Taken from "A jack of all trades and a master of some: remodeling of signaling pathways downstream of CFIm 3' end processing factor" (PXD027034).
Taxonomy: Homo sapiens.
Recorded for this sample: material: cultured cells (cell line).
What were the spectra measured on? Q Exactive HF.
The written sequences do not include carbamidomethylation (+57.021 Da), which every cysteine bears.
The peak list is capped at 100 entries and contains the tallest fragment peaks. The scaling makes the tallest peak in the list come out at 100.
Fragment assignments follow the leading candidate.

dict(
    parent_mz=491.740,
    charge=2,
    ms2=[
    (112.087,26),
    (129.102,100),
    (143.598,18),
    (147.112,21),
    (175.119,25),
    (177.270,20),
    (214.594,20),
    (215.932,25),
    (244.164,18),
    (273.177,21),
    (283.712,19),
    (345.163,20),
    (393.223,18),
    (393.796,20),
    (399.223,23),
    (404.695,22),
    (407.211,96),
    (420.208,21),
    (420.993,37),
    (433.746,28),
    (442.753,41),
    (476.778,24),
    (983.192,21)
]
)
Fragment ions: none
Leading candidate: unassigned